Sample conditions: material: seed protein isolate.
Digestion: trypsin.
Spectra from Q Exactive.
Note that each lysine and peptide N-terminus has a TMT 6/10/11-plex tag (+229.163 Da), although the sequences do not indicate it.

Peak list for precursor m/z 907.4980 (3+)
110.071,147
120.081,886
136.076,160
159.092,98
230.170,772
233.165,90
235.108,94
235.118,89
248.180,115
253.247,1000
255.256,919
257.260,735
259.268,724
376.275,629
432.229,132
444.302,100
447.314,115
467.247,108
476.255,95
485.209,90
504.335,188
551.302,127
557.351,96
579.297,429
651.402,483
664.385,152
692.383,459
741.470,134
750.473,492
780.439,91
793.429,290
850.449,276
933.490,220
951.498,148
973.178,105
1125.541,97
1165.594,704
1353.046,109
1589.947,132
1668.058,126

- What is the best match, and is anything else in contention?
  DSFITGTVDFIFGNAGVVFQK
Confidence: 0.99

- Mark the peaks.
  120.081: F immonium; 230.170: whole tag; 1165.594: b9; 376.275: y1; 750.473: y4; 651.402: y3; 692.383: b4; 579.297: b3; 793.429: b5; 850.449: b6; 933.490: b7-H2O; 504.335: y2; 664.385: a4; 951.498: b7; 432.229: b2; 551.302: a3; 235.108: SF internal

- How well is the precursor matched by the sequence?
  The calculated m/z is 907.4948, so the error is +3.5 ppm.

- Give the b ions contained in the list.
  b2, b3, b4, b5, b6, b7 and b9.

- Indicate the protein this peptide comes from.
  Pectinesterase (KIW84_034799, A0A9D4Y4D2, Pisum sativum), residues 382 to 402; the same sequence is also encoded elsewhere (other genes: 6).

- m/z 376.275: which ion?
  The annotation at m/z 376.275 is y1, which stands for the last residue (K), charge 1+.